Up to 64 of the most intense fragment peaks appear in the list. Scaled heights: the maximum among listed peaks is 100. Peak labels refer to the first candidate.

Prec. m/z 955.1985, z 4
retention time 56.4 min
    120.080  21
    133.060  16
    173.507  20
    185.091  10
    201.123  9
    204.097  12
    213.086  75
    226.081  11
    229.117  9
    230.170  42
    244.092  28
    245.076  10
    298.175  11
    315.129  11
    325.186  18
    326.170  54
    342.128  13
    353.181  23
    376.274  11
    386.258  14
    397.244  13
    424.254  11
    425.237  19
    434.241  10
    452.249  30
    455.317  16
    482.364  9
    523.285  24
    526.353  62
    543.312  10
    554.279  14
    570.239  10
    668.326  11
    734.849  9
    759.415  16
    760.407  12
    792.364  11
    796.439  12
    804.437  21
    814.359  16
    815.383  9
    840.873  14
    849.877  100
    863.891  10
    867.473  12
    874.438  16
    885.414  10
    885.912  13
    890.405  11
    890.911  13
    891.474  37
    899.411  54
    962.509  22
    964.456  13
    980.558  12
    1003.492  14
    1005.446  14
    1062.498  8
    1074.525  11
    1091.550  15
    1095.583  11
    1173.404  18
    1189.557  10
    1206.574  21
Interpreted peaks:
| m/z | ion |
|---|---|
| 133.060 | y1 |
| 204.097 | y2 |
| 804.437 | y5 |
| 891.474 | y6 |
| 962.509 | y7 |
| 1091.550 | y8 |
| 1206.574 | y9 |
| 526.353 | b3 |
| 867.473 | b6 |
| 434.241 | b6^2 |
| 980.558 | b7 |
| 1095.583 | b8 |
| 734.849 | b11^2 |
| 792.364 | b12^2 |
| 849.877 | b13^2 |
| 899.411 | b14^2 |
| 1005.446 | b16^2 |
| 315.129 | y3-H2O |
| 874.438 | y6-NH3 |
| 1074.525 | y8-NH3 |
| 1189.557 | y9-NH3 |
| 425.237 | b6-H2O^2 |
| 840.873 | b13-H2O^2 |
| 890.405 | b14-H2O^2 |
| 185.091 | PD-CO internal |
| 201.123 | DI-CO internal |
| 213.086 | PD internal |
| 226.081 | EN-H2O internal |
| 229.117 | DI internal |
| 244.092 | EN internal |
| 245.076 | ED internal |
| 326.170 | PDL internal |
| 342.128 | PED internal |
| 455.317 | PK[TMT6plex] internal |
| 554.279 | PDLVE internal |
| 570.239 | PEDID internal |
| 668.326 | PDLVEN internal |
| 796.439 | PK[TMT6plex]PED internal |
| 120.080 | immonium F |
| 230.170 | whole tag |
| 890.911 | b14-H2O^2 M+1 |
Best candidate: APK[TMT6plex]PEDIDEEDDDVPDLVENFDEASK[TMT6plex]NEAN, confident, 99%
Calculated mass: 3816.7743 Da
Precursor error: -2.5 ppm
From protein: Transcription factor BTF3 homolog 4 (BTF3L4, Q96K17)
Stretches of unproven order: A1-K3, P4-D6, E9-D11, P15-D16, L17-F21, K26-E28

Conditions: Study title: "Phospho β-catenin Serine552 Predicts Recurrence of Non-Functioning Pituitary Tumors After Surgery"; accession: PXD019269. The sample was taken from Homo sapiens. Sample conditions: material: pituitary tumour tissue; clinical group: non-functioning pituitary tumour; extract: TiO2 phosphopeptide enrichment; tmt channels: non-invasive/non-recurrent (126), invasive (127, 129), recurrent (130); fraction: bRPLC fraction 12. Proteolytic enzyme: trypsin. Instrument: LTQ Orbitrap; fragmentation: HCD.